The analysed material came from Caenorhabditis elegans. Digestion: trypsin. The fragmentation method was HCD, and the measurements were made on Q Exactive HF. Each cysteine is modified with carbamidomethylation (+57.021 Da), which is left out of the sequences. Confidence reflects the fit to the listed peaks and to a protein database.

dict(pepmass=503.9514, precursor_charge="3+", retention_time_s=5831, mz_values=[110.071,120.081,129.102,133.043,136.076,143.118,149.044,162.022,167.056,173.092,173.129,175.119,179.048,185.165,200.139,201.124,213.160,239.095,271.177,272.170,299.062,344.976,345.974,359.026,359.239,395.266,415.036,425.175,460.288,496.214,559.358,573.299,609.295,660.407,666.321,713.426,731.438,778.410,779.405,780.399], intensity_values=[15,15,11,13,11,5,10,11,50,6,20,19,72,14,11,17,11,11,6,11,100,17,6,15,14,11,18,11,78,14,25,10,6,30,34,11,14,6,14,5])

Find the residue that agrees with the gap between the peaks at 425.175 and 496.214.
The gap amounts to 71.039; the matching residue is alanine (A) at residue mass 71.037.

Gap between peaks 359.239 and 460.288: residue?
Gap of 101.049 observed, consistent with residue mass 101.048 for threonine (T).

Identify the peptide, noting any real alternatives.
ASHEAIGLATVTALR (99%)

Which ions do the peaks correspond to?
460.288 -> y(4) | 666.321 -> b(7) | 660.407 -> y(6) | 559.358 -> y(5) | 175.119 -> y(1) | 110.071 -> imm H | 779.405 -> b(8) | 731.438 -> y(7) | 359.239 -> y(3) | 496.214 -> b(5) | 425.175 -> b(4) | 713.426 -> y(7)-H2O | 609.295 -> b(6) | 271.177 -> y(2)-NH3

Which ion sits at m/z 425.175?
The m/z 425.175 peak is b(4), meaning the first 4 residues (ASHE), charge 1+.

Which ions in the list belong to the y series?
y1, y3, y4, y5, y6 and y7.

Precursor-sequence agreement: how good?
The calculated m/z is 503.9510, so the error is +0.8 ppm.

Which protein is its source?
Fructose-bisphosphate aldolase 2 (aldo-2, P46563), residues 247 to 261.